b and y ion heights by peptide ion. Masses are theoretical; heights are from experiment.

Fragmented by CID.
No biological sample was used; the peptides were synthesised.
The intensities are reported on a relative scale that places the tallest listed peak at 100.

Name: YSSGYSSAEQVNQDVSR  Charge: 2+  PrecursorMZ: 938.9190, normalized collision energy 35
262.15:1.7 y2
338.13:0.5 b3
361.22:9.9 y3
395.16:2.2 b4
473.24:0.4 y8²⁺
476.25:22.4 y4
558.22:5.2 b5
573.28:0.5 y10²⁺
604.30:15.9 y5
645.25:3.1 b6
660.31:5.2 y12²⁺
718.35:100.0 y6
732.28:2.8 b7
741.84:2.6 y13²⁺
770.36:6.6 y14²⁺
803.32:8.6 b8
813.87:22.8 y15²⁺
817.42:43.5 y7
857.39:3.9 y16²⁺
932.36:3.3 b9
945.47:13.9 y8
1060.42:10.9 b10
1074.52:38.7 y9
1145.55:22.5 y10
1159.49:25.8 b11
1232.59:28.3 y11
1273.53:6.8 b12
1319.62:39.2 y12
1401.59:6.5 b13
1482.68:3.6 y13
1516.62:6.6 b14
1539.70:1.3 y14
1615.69:7.3 b15
1702.72:2.9 b16
1713.77:0.1 y16

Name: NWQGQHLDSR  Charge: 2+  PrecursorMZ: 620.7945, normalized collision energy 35
175.12:0.6 y1
262.15:93.3 y2
301.13:12.0 b2
314.16:1.7 y5²⁺
376.17:0.2 b6²⁺
377.18:13.9 y3
378.19:1.3 y6²⁺
406.70:1.0 y7²⁺
429.19:14.2 b3
432.71:0.4 b7²⁺
470.73:9.0 y8²⁺
486.21:3.5 b4
490.22:14.5 b8²⁺
490.26:14.5 y4
563.77:26.1 y9²⁺
614.27:0.6 b5
627.32:17.5 y5
751.33:9.9 b6
755.38:6.9 y6
812.40:75.8 y7
864.41:13.6 b7
940.46:42.5 y8
979.44:100.0 b8
1066.47:2.5 b9
1126.54:0.1 y9

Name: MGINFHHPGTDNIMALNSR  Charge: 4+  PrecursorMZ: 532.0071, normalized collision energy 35
175.12:0.8 y1
188.60:0.1 y3²⁺
189.07:0.1 b2
245.14:2.2 y4²⁺
262.15:1.2 y2
280.66:4.5 y5²⁺
302.15:0.2 b3
312.15:0.4 b8³⁺
331.16:0.2 b9³⁺
346.18:10.6 y6²⁺
350.67:0.3 b6²⁺
376.19:13.1 y3
402.72:2.1 y7²⁺
403.18:0.7 b11³⁺
416.20:0.8 b4
419.19:1.3 b7²⁺
441.20:2.4 b12³⁺
459.74:0.7 y8²⁺
475.90:2.2 y13³⁺
478.89:3.8 b13³⁺
489.28:17.0 y4
496.23:1.7 b9²⁺
517.26:3.5 y9²⁺
521.59:1.5 y14³⁺
522.57:18.4 b14³⁺
546.25:12.3 b15³⁺
546.76:12.3 b10²⁺
560.32:40.2 y5
563.26:0.7 b5
570.61:4.3 y15³⁺
596.29:1.3 y11²⁺
646.32:1.0 y17³⁺
661.29:33.1 b12²⁺
665.33:1.4 y18³⁺
691.36:15.0 y6
700.32:0.5 b6
713.35:1.7 y13²⁺
717.83:100.0 b13²⁺
781.88:0.3 y14²⁺
783.35:18.1 b14²⁺
804.44:0.7 y7
818.87:14.3 b15²⁺
837.38:0.8 b7
855.41:0.2 y15²⁺
875.41:0.6 b16²⁺
912.43:0.1 y16²⁺
918.48:0.3 y8
932.44:0.2 b17²⁺
934.44:0.3 b8
968.98:0.1 y17²⁺
975.95:0.1 b18²⁺
991.46:0.1 b9
1033.51:0.1 y9
1092.50:0.1 b10
1134.56:0.1 y10
1207.53:0.1 b11

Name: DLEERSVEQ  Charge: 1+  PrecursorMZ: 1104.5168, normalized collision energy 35
358.16:0.7 b3
375.19:0.1 y3
462.22:0.1 y4
487.20:1.2 b4
618.32:14.8 y5
643.30:6.3 b5
730.34:7.8 b6
747.36:46.6 y6
829.41:3.9 b7
876.41:2.3 y7
958.45:43.0 b8
989.49:100.0 y8

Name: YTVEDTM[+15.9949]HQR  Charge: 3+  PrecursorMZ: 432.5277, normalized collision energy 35
152.09:0.1 y2²⁺
175.12:0.8 y1
220.62:0.4 y3²⁺
265.12:11.3 b2
294.14:0.3 y4²⁺
303.18:1.3 y2
344.66:9.7 y5²⁺
364.19:0.2 b3
402.18:3.8 y6²⁺
440.24:1.2 y3
466.70:13.4 y7²⁺
493.23:0.5 b4
516.23:100.0 y8²⁺
561.23:0.2 b9²⁺
566.76:28.5 y9²⁺
587.27:0.2 y4
608.26:0.9 b5
688.32:0.5 y5
709.30:0.1 b6
803.35:0.5 y6
856.34:0.1 b7
932.39:0.2 y7

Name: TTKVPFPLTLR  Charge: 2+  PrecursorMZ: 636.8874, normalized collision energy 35
203.10:0.3 b2
264.16:0.1 b5²⁺
288.20:0.3 y2
300.20:0.1 y5²⁺
331.20:8.1 b3
373.73:0.1 y6²⁺
386.22:4.0 b7²⁺
389.25:0.3 y3
422.26:1.3 y7²⁺
430.27:44.0 b4
442.77:0.1 b8²⁺
471.79:1.9 y8²⁺
493.29:0.3 b9²⁺
502.33:1.1 y4
527.32:0.8 b5
535.84:9.9 y9²⁺
549.83:0.1 b10²⁺
586.36:0.8 y10²⁺
599.39:3.0 y5
674.39:0.8 b6
746.46:1.3 y6
771.44:0.1 b7
843.51:100.0 y7
884.52:0.1 b8
942.58:12.2 y8
985.57:0.1 b9
1070.67:0.9 y9
1098.66:0.4 b10
1171.72:0.1 y10

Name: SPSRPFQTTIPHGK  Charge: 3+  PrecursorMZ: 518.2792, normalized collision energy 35
147.11:0.4 y1
171.10:0.5 y3²⁺
185.09:11.7 b2
204.13:4.5 y2
214.62:0.6 b4²⁺
219.63:1.1 y4²⁺
263.14:0.9 b5²⁺
272.12:1.1 b3
276.17:1.7 y5²⁺
326.69:2.8 y6²⁺
336.68:4.2 b6²⁺
341.19:7.7 y3
377.22:12.7 y7²⁺
400.71:56.6 b7²⁺
428.23:12.8 b4
438.25:74.6 y4
441.25:3.5 y8²⁺
451.23:31.3 b8²⁺
501.75:34.0 b9²⁺
525.28:0.4 b5
551.33:26.6 y5
558.30:24.4 b10²⁺
563.31:6.6 y10²⁺
641.36:7.0 y11²⁺
652.38:37.4 y6
672.35:8.9 b6
684.87:100.0 y12²⁺
703.86:6.1 b13²⁺
733.40:10.3 y13²⁺
753.43:54.7 y7
800.40:11.7 b7
881.48:1.2 y8
901.45:2.0 b8
1002.50:3.7 b9
1115.58:1.9 b10
1125.61:0.1 y10

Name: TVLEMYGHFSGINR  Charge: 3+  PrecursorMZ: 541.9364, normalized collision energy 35
175.12:0.1 y1
201.12:5.0 b2
230.14:0.1 y4²⁺
289.16:0.1 y2
314.21:1.0 b3
347.19:0.1 y6²⁺
402.25:0.2 y3
415.72:0.4 y7²⁺
443.25:1.0 b4
444.23:1.4 y8²⁺
459.27:1.2 y4
466.22:0.3 b8²⁺
525.76:2.3 y9²⁺
546.30:0.1 y5
574.29:0.7 b5
583.27:1.0 b10²⁺
591.28:6.2 y10²⁺
611.78:0.1 b11²⁺
655.80:11.6 y11²⁺
668.32:0.1 b12²⁺
693.37:0.4 y6
712.34:100.0 y12²⁺
725.35:0.1 b13²⁺
737.35:0.4 b6
761.88:0.7 y13²⁺
794.38:0.1 b7
830.43:0.1 y7
887.45:0.1 y8
931.43:0.1 b8
1050.51:0.1 y9
1078.50:0.1 b9
1165.53:0.1 b10
1181.55:0.1 y10
1222.56:0.1 b11
1310.59:0.1 y11

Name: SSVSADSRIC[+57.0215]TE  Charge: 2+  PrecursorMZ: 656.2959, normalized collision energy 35
249.11:27.7 y2
274.14:8.6 b3
361.17:8.3 b4
383.18:0.2 y6²⁺
395.69:0.5 b8²⁺
409.14:48.5 y3
432.21:6.7 b5
440.70:0.7 y7²⁺
452.23:1.9 b9²⁺
476.21:1.6 y8²⁺
519.73:10.4 y9²⁺
522.22:26.8 y4
532.25:10.0 b10²⁺
547.24:13.2 b6
569.26:51.9 y10²⁺
582.77:33.2 b11²⁺
612.78:5.5 y11²⁺
634.27:10.2 b7
678.32:11.7 y5
765.36:26.8 y6
790.37:53.7 b8
880.38:54.2 y7
903.45:100.0 b9
951.42:31.0 y8
1038.45:52.1 y9
1063.48:73.0 b10
1137.52:2.3 y10
1164.53:8.7 b11
1224.55:0.1 y11

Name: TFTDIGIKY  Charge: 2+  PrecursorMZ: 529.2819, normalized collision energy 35
182.08:11.1 y1
240.64:0.1 y4²⁺
249.12:26.3 b2
297.19:0.1 y5²⁺
310.18:42.7 y2
350.17:2.8 b3
405.22:1.7 y7²⁺
423.26:3.3 y3
438.74:2.8 b8²⁺
465.20:5.5 b4
478.76:3.0 y8²⁺
480.28:17.7 y4
578.28:7.5 b5
593.37:11.1 y5
635.30:4.2 b6
708.39:10.1 y6
748.39:50.7 b7
809.44:100.0 y7
876.48:23.0 b8
956.51:1.2 y8

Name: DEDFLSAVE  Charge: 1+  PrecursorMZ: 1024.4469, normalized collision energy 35
318.17:0.1 y3
360.10:1.1 b3
405.20:0.9 y4
507.17:1.3 b4
518.28:3.1 y5
620.26:6.9 b5
665.35:1.4 y6
707.29:5.6 b6
778.33:30.5 b7
780.38:0.7 y7
877.39:100.0 b8
909.42:0.1 y8

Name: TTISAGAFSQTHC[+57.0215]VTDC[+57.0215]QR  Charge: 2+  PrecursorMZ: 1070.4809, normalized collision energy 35
303.18:0.3 y2
403.22:2.6 b4
463.21:88.3 y3
474.26:1.6 b5
531.28:1.8 b6
578.24:18.9 y4
602.31:1.1 b7
652.78:0.5 y10²⁺
679.28:65.8 y5
696.29:36.5 y11²⁺
731.34:9.6 b14²⁺
749.38:2.8 b8
769.83:21.3 y12²⁺
778.35:38.7 y6
781.87:4.2 b15²⁺
805.35:19.3 y13²⁺
833.86:63.2 y14²⁺
836.41:3.7 b9
839.38:4.8 b16²⁺
869.38:40.6 y15²⁺
912.89:96.3 y16²⁺
919.40:4.4 b17²⁺
938.38:85.6 y7
964.47:12.1 b10
969.43:47.8 y17²⁺
983.43:7.7 b18²⁺
1075.44:15.2 y8
1176.49:75.1 y9
1202.58:31.9 b12
1304.55:32.8 y10
1362.61:34.4 b13
1391.58:100.0 y11
1461.68:36.2 b14
1538.65:59.1 y12
1562.73:9.1 b15
1609.68:8.4 y13
1666.71:30.7 y14
1677.75:55.5 b16
1737.74:7.8 y15
1824.78:11.2 y16
1837.78:1.6 b17
1937.86:1.7 y17
1965.84:13.8 b18

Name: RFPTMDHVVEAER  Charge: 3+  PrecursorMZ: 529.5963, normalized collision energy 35
175.12:13.5 y1
188.10:0.6 y3²⁺
201.12:2.7 b3²⁺
302.16:1.7 y5²⁺
304.16:4.5 y2
304.18:4.5 b2
317.16:1.5 b5²⁺
351.69:3.5 y6²⁺
374.68:3.6 b6²⁺
375.20:23.9 y3
401.23:7.3 b3
420.22:18.9 y7²⁺
477.74:9.7 y8²⁺
492.74:53.4 b8²⁺
502.28:11.7 b4
504.24:43.6 y4
542.27:22.4 b9²⁺
543.26:3.3 y9²⁺
603.31:100.0 y5
606.80:16.0 b10²⁺
633.32:15.0 b5
642.31:10.9 y11²⁺
642.31:10.9 b11²⁺
702.38:27.0 y6
706.84:12.3 b12²⁺
715.84:3.8 y12²⁺
748.34:31.7 b6
839.44:3.1 y7
885.40:10.5 b7
954.46:0.8 y8
984.47:0.9 b8
1083.54:0.4 b9
1085.50:0.1 y9
1186.55:0.3 y10
1212.58:0.1 b10
1283.60:0.3 y11
1283.62:0.3 b11